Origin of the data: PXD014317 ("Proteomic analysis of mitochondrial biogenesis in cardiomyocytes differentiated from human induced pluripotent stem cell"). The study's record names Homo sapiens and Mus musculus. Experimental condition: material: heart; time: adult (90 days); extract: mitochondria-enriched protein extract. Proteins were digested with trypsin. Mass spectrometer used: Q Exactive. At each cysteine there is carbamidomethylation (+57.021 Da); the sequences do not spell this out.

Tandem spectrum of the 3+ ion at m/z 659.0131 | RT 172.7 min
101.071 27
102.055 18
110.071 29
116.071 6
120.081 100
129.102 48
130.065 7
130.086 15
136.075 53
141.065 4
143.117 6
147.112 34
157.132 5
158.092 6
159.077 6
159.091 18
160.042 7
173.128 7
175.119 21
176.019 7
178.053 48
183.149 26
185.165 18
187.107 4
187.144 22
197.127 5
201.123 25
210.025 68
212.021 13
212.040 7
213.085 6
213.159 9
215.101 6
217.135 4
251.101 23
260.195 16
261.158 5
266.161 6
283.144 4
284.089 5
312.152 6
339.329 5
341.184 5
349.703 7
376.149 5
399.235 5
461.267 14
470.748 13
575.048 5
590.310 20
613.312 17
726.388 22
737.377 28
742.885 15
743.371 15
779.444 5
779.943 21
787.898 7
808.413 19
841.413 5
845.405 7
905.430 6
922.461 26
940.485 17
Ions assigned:
* 147.112 = y1+
* 260.195 = y2+
* 461.267 = y4+
* 590.310 = y5+
* 737.377 = y6+
* 808.413 = y7+
* 922.461 = y8+
* 266.161 = b2+
* 613.312 = b5+
* 726.388 = b6+
* 940.485 = b8+
* 470.748 = b8++
* 129.102 = y1-H2O+
* 130.086 = y1-NH3+
* 905.430 = y8-NH3+
* 102.055 = E immonium
* 110.071 = H immonium
* 120.081 = F immonium
Proposed peptide: KHEAFLVDLNAFENSIK, 99%
PTMs: none
Monoisotopic mass: 1974.0211 Da
Error: -1.8 ppm
Bonds covered: 11 of 16
Source protein: Spectrin alpha chain, erythrocytic 1 (Spta1, P08032)
Measured neutral mass: 1974.017 Da